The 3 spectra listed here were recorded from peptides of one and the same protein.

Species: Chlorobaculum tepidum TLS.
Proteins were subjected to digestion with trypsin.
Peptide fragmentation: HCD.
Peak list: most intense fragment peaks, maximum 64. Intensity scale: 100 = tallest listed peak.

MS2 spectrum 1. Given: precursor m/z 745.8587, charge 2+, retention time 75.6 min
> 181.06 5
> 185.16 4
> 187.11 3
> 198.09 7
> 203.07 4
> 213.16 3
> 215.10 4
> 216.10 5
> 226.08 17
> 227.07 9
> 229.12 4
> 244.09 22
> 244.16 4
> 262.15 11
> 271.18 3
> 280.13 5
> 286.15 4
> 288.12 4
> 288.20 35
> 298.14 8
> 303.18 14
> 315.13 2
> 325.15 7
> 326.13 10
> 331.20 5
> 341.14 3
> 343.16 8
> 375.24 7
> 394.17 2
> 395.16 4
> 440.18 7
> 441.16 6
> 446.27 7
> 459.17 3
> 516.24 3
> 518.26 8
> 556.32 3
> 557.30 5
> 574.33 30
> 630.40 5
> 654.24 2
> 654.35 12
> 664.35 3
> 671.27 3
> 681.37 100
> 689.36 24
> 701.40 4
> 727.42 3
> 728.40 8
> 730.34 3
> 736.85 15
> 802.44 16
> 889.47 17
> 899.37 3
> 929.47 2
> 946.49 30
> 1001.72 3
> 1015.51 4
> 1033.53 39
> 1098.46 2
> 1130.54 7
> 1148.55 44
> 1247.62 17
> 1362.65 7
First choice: QDVDSGSIDQAISR
Reliability: firm
Peaks accounted for:
> 181.06 5 = ?
> 185.16 4 = ?
> 187.11 3 = internal DV-CO
> 198.09 7 = ?
> 203.07 4 = internal DS
> 213.16 3 = ?
> 215.10 4 = internal DV
> 216.10 5 = a2
> 226.08 17 = b2-H2O
> 227.07 9 = b2-NH3
> 229.12 4 = internal ID
> 244.09 22 = b2
> 244.16 4 = ?
> 262.15 11 = y2
> 271.18 3 = ?
> 280.13 5 = ?
> 286.15 4 = ?
> 288.12 4 = ?
> 288.20 35 = ?
> 298.14 8 = ?
> 303.18 14 = ?
> 315.13 2 = internal DQA
> 325.15 7 = b3-H2O
> 326.13 10 = b3-NH3
> 331.20 5 = ?
> 341.14 3 = ?
> 343.16 8 = b3
> 375.24 7 = y3
> 394.17 2 = ?
> 395.16 4 = ?
> 440.18 7 = b4-H2O
> 441.16 6 = b4-NH3
> 446.27 7 = y4
> 459.17 3 = ?
> 516.24 3 = ?
> 518.26 8 = ?
> 556.32 3 = y5-H2O
> 557.30 5 = y5-NH3
> 574.33 30 = y5
> 630.40 5 = ?
> 654.24 2 = ?
> 654.35 12 = ?
> 664.35 3 = ?
> 671.27 3 = b7-H2O
> 681.37 100 = ?
> 689.36 24 = y6
> 701.40 4 = ?
> 727.42 3 = ?
> 728.40 8 = ?
> 730.34 3 = ?
> 736.85 15 = parent-H2O^2
> 802.44 16 = y7
> 889.47 17 = y8
> 899.37 3 = b9-H2O
> 929.47 2 = y9-NH3
> 946.49 30 = y9
> 1001.72 3 = ?
> 1015.51 4 = y10-H2O
> 1033.53 39 = y10
> 1098.46 2 = ?
> 1130.54 7 = y11-H2O
> 1148.55 44 = y11
> 1247.62 17 = y12
> 1362.65 7 = y13

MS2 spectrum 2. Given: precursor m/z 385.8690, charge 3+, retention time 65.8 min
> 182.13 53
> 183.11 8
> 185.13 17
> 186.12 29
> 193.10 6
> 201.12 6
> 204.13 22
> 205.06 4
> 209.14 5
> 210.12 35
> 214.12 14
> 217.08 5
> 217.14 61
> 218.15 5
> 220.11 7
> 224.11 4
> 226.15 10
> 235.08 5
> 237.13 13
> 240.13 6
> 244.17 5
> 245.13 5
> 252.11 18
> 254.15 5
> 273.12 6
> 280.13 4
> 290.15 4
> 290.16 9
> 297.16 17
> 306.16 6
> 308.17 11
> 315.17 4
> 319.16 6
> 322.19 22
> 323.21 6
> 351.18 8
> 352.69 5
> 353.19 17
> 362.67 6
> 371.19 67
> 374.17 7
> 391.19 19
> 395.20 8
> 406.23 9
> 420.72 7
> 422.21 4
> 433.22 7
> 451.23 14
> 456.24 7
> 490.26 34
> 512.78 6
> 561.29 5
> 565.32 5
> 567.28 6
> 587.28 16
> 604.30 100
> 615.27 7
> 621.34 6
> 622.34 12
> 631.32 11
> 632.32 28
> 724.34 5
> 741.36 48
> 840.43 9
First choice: MLAVHNVTDR
Reliability: firm
Peaks accounted for:
> 182.13 53 = ?
> 183.11 8 = internal VT-H2O
> 185.13 17 = internal LA
> 186.12 29 = internal NV-CO
> 193.10 6 = ?
> 201.12 6 = internal VT
> 204.13 22 = ?
> 205.06 4 = ?
> 209.14 5 = internal VH-CO
> 210.12 35 = ?
> 214.12 14 = internal NV
> 217.08 5 = internal TD
> 217.14 61 = a2
> 218.15 5 = ?
> 220.11 7 = ?
> 224.11 4 = internal HN-CO
> 226.15 10 = ?
> 235.08 5 = ?
> 237.13 13 = internal VH
> 240.13 6 = ?
> 244.17 5 = ?
> 245.13 5 = b2
> 252.11 18 = internal HN
> 254.15 5 = ?
> 273.12 6 = y2-NH3
> 280.13 4 = ?
> 290.15 4 = y2
> 290.16 9 = ?
> 297.16 17 = internal NVT-H2O
> 306.16 6 = ?
> 308.17 11 = internal AVH
> 315.17 4 = internal NVT
> 319.16 6 = ?
> 322.19 22 = ?
> 323.21 6 = ?
> 351.18 8 = internal VHN
> 352.69 5 = ?
> 353.19 17 = ?
> 362.67 6 = y6-NH3^2
> 371.19 67 = y6^2
> 374.17 7 = y3-NH3
> 391.19 19 = y3
> 395.20 8 = ?
> 406.23 9 = ?
> 420.72 7 = y7^2
> 422.21 4 = internal AVHN
> 433.22 7 = ?
> 451.23 14 = ?
> 456.24 7 = y8^2
> 490.26 34 = y4
> 512.78 6 = y9^2
> 561.29 5 = ?
> 565.32 5 = ?
> 567.28 6 = ?
> 587.28 16 = y5-NH3
> 604.30 100 = y5
> 615.27 7 = ?
> 621.34 6 = ?
> 622.34 12 = ?
> 631.32 11 = ?
> 632.32 28 = ?
> 724.34 5 = y6-NH3
> 741.36 48 = y6
> 840.43 9 = y7

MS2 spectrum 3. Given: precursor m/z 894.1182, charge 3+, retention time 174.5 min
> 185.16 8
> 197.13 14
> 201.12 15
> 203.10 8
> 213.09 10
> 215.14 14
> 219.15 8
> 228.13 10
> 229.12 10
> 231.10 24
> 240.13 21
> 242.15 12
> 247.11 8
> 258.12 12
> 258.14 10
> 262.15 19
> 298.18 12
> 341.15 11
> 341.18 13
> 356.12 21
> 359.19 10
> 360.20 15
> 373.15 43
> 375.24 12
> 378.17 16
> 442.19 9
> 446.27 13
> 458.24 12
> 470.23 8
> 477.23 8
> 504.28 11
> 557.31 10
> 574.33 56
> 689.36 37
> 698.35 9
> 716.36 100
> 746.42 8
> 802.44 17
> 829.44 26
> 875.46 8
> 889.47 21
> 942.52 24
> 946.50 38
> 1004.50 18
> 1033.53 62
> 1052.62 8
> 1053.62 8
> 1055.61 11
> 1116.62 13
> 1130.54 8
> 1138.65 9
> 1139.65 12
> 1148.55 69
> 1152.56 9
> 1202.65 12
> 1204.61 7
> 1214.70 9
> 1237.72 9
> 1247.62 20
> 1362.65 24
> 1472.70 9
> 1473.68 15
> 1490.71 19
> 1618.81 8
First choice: GSITEFVQSLKQDVDSGSIDQAISR
Reliability: firm
Peaks accounted for:
> 185.16 8 = ?
> 197.13 14 = internal IT-H2O
> 201.12 15 = internal SI
> 203.10 8 = internal TE-CO
> 213.09 10 = internal TE-H2O
> 215.14 14 = internal IT
> 219.15 8 = ?
> 228.13 10 = internal VQ
> 229.12 10 = internal ID
> 231.10 24 = internal TE
> 240.13 21 = b3-H2O
> 242.15 12 = ?
> 247.11 8 = ?
> 258.12 12 = ?
> 258.14 10 = b3
> 262.15 19 = y2
> 298.18 12 = ?
> 341.15 11 = ?
> 341.18 13 = b4-H2O
> 356.12 21 = ?
> 359.19 10 = b4
> 360.20 15 = ?
> 373.15 43 = ?
> 375.24 12 = y3
> 378.17 16 = internal TEF
> 442.19 9 = ?
> 446.27 13 = y4
> 458.24 12 = ?
> 470.23 8 = b5-H2O
> 477.23 8 = internal TEFV
> 504.28 11 = ?
> 557.31 10 = y5-NH3
> 574.33 56 = y5
> 689.36 37 = y6
> 698.35 9 = ?
> 716.36 100 = b7-H2O
> 746.42 8 = ?
> 802.44 17 = y7
> 829.44 26 = ?
> 875.46 8 = ?
> 889.47 21 = y8
> 942.52 24 = ?
> 946.50 38 = y9
> 1004.50 18 = ?
> 1033.53 62 = y10
> 1052.62 8 = ?
> 1053.62 8 = ?
> 1055.61 11 = ?
> 1116.62 13 = ?
> 1130.54 8 = y11-H2O
> 1138.65 9 = ?
> 1139.65 12 = ?
> 1148.55 69 = y11
> 1152.56 9 = ?
> 1202.65 12 = ?
> 1204.61 7 = ?
> 1214.70 9 = ?
> 1237.72 9 = ?
> 1247.62 20 = y12
> 1362.65 24 = y13
> 1472.70 9 = y14-H2O
> 1473.68 15 = y14-NH3
> 1490.71 19 = y14
> 1618.81 8 = y15
Another precursor seems to contribute: WADIVM(ox)ILLPDQTQK/2 at m/z 893.97, with b2 258.12, b3 373.15, y4 504.28, y7 829.44, y8 942.52, y9 1055.61, y10 1202.65

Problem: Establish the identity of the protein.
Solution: MotA/TolQ/ExbB proton channel family protein (CT1586, Q8KC40).

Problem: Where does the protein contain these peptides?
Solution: GSITEFVQSLKQDVDSGSIDQAISR (72-96), QDVDSGSIDQAISR (83-96), MLAVHNVTDR (117-126).

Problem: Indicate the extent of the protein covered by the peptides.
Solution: Residues covered: 35; residues in the protein: 247; coverage: 14%.